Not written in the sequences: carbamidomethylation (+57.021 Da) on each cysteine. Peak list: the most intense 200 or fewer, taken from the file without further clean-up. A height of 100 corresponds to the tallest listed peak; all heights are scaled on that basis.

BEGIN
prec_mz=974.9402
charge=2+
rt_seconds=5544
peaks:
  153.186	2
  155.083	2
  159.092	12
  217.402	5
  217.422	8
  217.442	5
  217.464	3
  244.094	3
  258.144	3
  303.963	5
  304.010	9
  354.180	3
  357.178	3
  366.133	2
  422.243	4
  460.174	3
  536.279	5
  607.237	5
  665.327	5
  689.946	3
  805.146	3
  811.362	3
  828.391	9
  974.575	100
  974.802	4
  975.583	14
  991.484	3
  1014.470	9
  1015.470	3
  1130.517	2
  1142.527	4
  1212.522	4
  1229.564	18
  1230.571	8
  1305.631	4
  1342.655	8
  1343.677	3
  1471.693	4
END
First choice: FSENELSQWYENFQK [0.99]
Modifications: none; Calculated monoisotopic mass: 1947.8639 Da; Mass error: +1.0 ppm; Measured neutral mass: 1947.866 Da
Ion assignments: y9 1229.56 | immonium W 159.09 | y7 1014.47 | y6 828.39 | y9 iso1 1230.57 | y10 1342.66 | y4 536.28 | y5 665.33 | b5 607.24 | y8 1142.53 | y3 422.24 | y11 1471.69 | y9-NH3 1212.52 | int. EN 244.09 | y7 iso1 1015.47 | int. NEL 357.18 | y6-NH3 811.36 | y2-NH3 258.14

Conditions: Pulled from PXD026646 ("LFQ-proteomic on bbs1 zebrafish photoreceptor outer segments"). Sample origin: Danio rerio. Experimental condition: material: photoreceptor outer segments (retina); genotype: wild type sibling; time: adult, 5 months; extract: sucrose gradient enriched outer segments. Digestion was done with trypsin. Instrument = Q Exactive HF; fragmentation = HCD.